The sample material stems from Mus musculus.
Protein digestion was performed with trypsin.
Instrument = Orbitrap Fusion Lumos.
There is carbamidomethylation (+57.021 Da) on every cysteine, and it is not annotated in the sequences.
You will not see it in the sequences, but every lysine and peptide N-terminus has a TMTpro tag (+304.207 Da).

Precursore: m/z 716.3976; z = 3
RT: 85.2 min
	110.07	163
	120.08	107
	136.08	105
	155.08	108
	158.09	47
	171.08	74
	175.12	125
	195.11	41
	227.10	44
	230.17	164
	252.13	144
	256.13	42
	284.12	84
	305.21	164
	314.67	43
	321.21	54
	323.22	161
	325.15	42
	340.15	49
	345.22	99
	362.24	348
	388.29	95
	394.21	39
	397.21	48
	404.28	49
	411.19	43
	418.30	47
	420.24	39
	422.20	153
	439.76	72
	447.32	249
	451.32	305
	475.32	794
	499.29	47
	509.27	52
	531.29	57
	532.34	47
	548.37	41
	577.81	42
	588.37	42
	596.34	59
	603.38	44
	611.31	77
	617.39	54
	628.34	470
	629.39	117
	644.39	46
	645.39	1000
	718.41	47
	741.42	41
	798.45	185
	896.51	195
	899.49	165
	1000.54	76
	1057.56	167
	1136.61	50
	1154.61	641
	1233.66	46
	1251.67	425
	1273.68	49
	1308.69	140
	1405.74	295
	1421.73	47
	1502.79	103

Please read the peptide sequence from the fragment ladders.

Precursor: m/z 716.3976; charge: 3+; neutral mass: 2146.171 Da.

Reading the y ions from the C-terminus, with water plus a proton (19.018) as the start:
y1 175.12: +156.10 = R
y3 345.22: +170.10 = tentatively A + V, or G + L/I, order unknown
y 531.29: +186.07 = tentatively W, or A + D, or E + G, order unknown
y 628.34: +97.05 = P
y 741.42: +113.08 = L/I
y 798.45: +57.03 = G
y 899.49: +101.04 = T
y 1000.54: +101.05 = T
y 1057.56: +57.02 = G
y 1154.61: +97.05 = P
y 1251.67: +97.06 = P
y 1308.69: +57.02 = G
y 1405.74: +97.05 = P
y 1502.79: +97.05 = P
Subtracting the last y ion from MH+: 644.39 = unidentified residues

b ladder as read from the N-terminus, with a proton (1.007) as the base:
b1 362.24: +361.23 = G with the terminal +304.21
b2 475.32: +113.08 = L/I
b3 588.37: +113.05 = P(+15.99)
b4 645.39: +57.02 = G
b 896.51: +251.12 = tentatively H + N, order unknown

The steps fix GLP[Oxidation]GPPGPPGTTGLP[186.07][170.10]R, where a mass stands for residues that they leave open. Leu and Ile weigh the same, so both are written L.

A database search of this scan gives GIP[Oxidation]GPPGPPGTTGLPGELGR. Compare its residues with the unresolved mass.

GE weighs 186.064, for the gap of 186.07.
LG weighs 170.106, for the gap of 170.10.
Calculated mass 2146.171 Da; observed 2146.171 Da.

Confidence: high
Ion assignments:
| m/z | ion |
|---|---|
| 155.08 | internal-GP |
| 158.09 | y1-NH3 |
| 171.08 | internal-P[Oxidation]G |
| 175.12 | y1 |
| 195.11 | internal-PP |
| 252.13 | internal-GPP |
| 256.13 | internal-PGT |
| 284.12 | internal-PGE |
| 305.21 | whole tag |
| 314.67 | y6 2+ |
| 345.22 | y3 |
| 362.24 | b1 |
| 397.21 | internal-LPGE |
| 422.20 | internal-P[Oxidation]GPPG |
| 447.32 | a2 |
| 475.32 | b2 |
| 531.29 | y5 |
| 577.81 | y12 2+ |
| 588.37 | b3 |
| 611.31 | y6-NH3 |
| 617.39 | a4 |
| 628.34 | y6 |
| 645.39 | b4 |
| 741.42 | y7 |
| 798.45 | y8 |
| 896.51 | b7 |
| 899.49 | y9 |
| 1000.54 | y10 |
| 1057.56 | y11 |
| 1136.61 | y12-H2O |
| 1154.61 | y12 |
| 1233.66 | y13-H2O |
| 1251.67 | y13 |
| 1308.69 | y14 |
| 1405.74 | y15 |
| 1502.79 | y16 |